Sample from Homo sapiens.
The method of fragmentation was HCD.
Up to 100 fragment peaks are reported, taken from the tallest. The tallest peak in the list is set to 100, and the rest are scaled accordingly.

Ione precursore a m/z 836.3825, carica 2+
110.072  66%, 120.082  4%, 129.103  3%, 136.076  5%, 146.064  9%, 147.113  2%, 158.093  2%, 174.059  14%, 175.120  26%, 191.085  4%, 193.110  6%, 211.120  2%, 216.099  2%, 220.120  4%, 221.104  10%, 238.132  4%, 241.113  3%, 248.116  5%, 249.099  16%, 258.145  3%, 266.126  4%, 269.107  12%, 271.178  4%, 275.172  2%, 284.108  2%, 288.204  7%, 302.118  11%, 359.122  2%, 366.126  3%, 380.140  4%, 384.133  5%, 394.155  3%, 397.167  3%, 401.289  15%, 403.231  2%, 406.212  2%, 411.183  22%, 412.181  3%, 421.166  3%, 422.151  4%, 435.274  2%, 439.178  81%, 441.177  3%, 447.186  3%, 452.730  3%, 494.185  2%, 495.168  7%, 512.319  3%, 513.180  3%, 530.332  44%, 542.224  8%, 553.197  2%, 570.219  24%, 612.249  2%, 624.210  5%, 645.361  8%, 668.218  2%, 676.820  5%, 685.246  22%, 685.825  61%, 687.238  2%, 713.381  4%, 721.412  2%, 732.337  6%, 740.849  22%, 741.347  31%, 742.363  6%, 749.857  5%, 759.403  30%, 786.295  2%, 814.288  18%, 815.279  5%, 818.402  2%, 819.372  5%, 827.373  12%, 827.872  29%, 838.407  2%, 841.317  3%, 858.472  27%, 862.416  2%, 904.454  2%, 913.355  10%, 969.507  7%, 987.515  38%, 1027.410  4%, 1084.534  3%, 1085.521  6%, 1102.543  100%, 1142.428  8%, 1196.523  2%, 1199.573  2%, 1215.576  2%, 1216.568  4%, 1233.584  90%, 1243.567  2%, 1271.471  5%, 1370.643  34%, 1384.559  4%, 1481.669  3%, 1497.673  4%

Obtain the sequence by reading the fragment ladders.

The precursor, m/z 836.3825 with charge state 2+, has neutral mass 1670.750 Da.

The y-ion series, read from the C-terminus, with a start of 19.018 (water plus a proton):
y1 175.120: +156.102 = R
y2 288.204: +113.084 = L/I
y3 401.289: +113.085 = L/I
y4 530.332: +129.043 = E
y5 645.361: +115.029 = D
y6 759.403: +114.042 = N
y7 858.472: +99.069 = V
y8 987.515: +129.043 = E
y9 1102.543: +115.028 = D
y10 1233.584: +131.041 = M
y11 1370.643: +137.059 = H
Last y ion to whole peptide (MH+): 301.11 = a gap that fits D + W (order open)

With a proton (1.007) as the starting point, the b ladder from the N-terminus reads:
b1 174.059: +173.052 = M with the terminal +42.01
b2 302.118: +128.059 = Q
b3 439.178: +137.060 = H
b4 570.219: +131.041 = M
b5 685.246: +115.027 = D
b6 814.288: +129.042 = E
b7 913.355: +99.067 = V
b8 1027.410: +114.055 = N
b9 1142.428: +115.018 = D
b10 1271.471: +129.043 = E
b11 1384.559: +113.088 = L/I
Spacing between the final b ion and MH+ minus water: 269.19 = a gap that fits L/I + R (order open)

So the match is [+42.0106]-MQHMDEVNDELIR, and its mass works out to 1670.739 Da. The steps do not tell L from I, so the letters chosen there are not shown by the ladders.

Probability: 0.99
Marked peaks:
imm. H 110.072
a1 146.064
y1-NH3 158.093
b1 174.059
y1 175.120
int(QH-CO) 238.132
int(HM-CO) 241.113
int(QH) 266.126
int(HM) 269.107
y2-NH3 271.178
b2-H2O 284.108
y2 288.204
b2 302.118
int(NDE) 359.122
int(HMD) 384.133
int(QHM) 397.167
y3 401.289
a3 411.183
b3-H2O 421.166
b3-NH3 422.151
b3 439.178
y4-H2O 512.319
int(HMDE) 513.180
y4 530.332
a4 542.224
b4-NH3 553.197
b4 570.219
y5 645.361
b5-NH3 668.218
y11-H2O++ 676.820
b5 685.246
y11++ 685.825
y12-H2O++ 740.849
y12-NH3++ 741.347
y12++ 749.857
y6 759.403
a6 786.295
b6 814.288
prec-H2O++ 827.373
prec-NH3++ 827.872
y7 858.472
b7 913.355
y8-H2O 969.507
y8 987.515
b8 1027.410
y9-H2O 1084.534
y9-NH3 1085.521
y9 1102.543
b9 1142.428
y10-H2O 1215.576
y10 1233.584
b10 1271.471
y11 1370.643
b11 1384.559
y12-NH3 1481.669